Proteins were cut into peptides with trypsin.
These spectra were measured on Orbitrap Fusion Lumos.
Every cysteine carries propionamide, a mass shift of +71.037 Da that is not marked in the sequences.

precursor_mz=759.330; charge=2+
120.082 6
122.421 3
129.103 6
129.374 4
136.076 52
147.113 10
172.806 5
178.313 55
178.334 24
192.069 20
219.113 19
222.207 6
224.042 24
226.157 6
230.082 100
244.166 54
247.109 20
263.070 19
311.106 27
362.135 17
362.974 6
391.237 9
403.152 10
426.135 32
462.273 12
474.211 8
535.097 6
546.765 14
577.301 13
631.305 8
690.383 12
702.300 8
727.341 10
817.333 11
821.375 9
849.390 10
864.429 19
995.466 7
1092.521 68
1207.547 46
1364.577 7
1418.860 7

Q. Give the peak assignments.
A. 120.082 imm(F) | 129.103 y1-H2O | 136.076 imm(Y) | 147.113 y1 | 219.113 internal AF | 226.157 y2-H2O | 244.166 y2 | 247.109 b2-CH4SO | 263.070 internal M[Oxidation]D | 311.106 b2 | 362.135 b3-CH4SO | 391.237 y3 | 426.135 b3 | 462.273 y4 | 546.765 y9++ | 577.301 y5 | 690.383 y6 | 702.300 internal PMCLDA | 864.429 y7 | 995.466 y8 | 1092.521 y9 | 1207.547 y10

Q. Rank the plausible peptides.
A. YM[Oxidation]DPMCLDAFPK
Reliability: 99%

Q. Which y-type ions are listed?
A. y1, y2, y3, y4, y5, y6, y7, y8, y9 and y10.